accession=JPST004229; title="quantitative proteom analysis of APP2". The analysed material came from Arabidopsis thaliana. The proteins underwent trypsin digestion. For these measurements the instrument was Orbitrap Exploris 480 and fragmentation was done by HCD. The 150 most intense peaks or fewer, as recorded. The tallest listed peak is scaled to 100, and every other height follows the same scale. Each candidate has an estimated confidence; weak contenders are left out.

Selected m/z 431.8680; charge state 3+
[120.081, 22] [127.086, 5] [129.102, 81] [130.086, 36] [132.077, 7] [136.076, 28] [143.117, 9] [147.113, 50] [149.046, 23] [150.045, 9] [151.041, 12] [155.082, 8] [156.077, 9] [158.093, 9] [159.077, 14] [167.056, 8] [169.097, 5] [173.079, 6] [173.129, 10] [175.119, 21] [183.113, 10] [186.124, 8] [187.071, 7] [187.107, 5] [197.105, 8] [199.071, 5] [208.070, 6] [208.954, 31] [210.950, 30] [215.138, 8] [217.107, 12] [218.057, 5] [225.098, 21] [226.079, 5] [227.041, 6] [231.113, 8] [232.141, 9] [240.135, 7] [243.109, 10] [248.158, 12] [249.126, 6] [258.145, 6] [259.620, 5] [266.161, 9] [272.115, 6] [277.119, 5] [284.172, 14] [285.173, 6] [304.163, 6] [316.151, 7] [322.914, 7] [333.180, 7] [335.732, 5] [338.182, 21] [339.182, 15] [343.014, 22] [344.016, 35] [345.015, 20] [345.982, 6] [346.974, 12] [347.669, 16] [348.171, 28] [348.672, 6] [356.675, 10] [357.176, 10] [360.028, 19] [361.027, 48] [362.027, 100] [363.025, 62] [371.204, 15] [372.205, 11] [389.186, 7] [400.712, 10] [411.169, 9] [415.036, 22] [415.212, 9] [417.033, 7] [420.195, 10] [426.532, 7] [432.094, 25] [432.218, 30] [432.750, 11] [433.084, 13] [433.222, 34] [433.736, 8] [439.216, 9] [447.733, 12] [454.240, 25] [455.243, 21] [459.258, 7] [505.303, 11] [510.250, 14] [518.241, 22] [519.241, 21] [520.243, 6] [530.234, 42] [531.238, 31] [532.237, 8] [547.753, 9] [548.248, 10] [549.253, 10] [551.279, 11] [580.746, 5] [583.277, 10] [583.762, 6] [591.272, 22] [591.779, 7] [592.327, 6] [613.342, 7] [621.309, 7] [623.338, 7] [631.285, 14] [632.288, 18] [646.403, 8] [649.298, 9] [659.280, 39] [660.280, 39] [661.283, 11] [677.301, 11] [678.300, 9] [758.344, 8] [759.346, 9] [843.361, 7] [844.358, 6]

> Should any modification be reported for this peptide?
Yes, it carries oxidation on M7.

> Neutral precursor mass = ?
1292.582 Da = 3 × (m/z − 1.00728).

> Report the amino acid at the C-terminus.
Lysine, symbol K.

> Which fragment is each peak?
120.081 = immonium F, 129.102 = y1-H2O, 130.086 = y1-NH3, 147.113 = y1, 249.126 = a2, 266.161 = y2-H2O, 277.119 = b2, 284.172 = y2, 285.173 = y2 13C, 371.204 = y3, 415.212 = b3-H2O, 454.240 = y4-CH4SO, 518.241 = y4, 530.234 = b4-H2O, 548.248 = b4, 659.280 = b5-H2O, 758.344 = b6-H2O, 843.361 = y7-H2O, 844.358 = y7-H2O 13C

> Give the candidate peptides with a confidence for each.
{"EFRDEVM(+15.99)SHK": "99%"}